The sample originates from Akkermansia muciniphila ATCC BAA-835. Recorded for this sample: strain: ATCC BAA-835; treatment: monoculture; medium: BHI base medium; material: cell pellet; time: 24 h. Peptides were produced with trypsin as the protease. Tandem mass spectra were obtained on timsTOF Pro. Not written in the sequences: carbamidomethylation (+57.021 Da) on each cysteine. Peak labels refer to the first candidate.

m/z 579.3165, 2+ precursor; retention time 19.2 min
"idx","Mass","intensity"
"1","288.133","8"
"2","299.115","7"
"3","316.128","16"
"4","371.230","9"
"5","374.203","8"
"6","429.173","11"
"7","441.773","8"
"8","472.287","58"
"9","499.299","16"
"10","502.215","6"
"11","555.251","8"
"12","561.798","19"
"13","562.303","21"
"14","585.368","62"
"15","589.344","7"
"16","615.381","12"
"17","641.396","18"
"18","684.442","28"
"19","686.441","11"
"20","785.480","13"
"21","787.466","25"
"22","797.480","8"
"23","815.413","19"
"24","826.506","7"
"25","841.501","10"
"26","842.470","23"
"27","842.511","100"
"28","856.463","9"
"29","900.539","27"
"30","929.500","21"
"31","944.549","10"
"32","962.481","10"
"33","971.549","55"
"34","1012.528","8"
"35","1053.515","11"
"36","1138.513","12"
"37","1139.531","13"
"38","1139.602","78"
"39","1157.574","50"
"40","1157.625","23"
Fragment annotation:
| m/z | ion |
|---|---|
| 472.287 | y4 |
| 585.368 | y5 +L |
| 684.442 | y6 +V |
| 785.480 | y7 +T |
| 842.511 | y8 +G |
| 971.549 | y9 +E |
| 316.128 | b2 +WE |
| 555.251 | b5-H2O |
| 288.133 | a2 |
| 1157.625 | precursor |
| 371.230 | GTVL internal |
First choice: WEGTVLPSLR, almost certain, 99%
Elemental formula: C53H84N14O15
Calculated mass: 1156.6241 Da
Precursor mass error: -4.8 ppm
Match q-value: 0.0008
Protein: 2,3-bisphosphoglycerate-dependent phosphoglycerate mutase (gpmA, B2UQ72)
Taxon: Akkermansia muciniphila
Observed mass: 1156.618 Da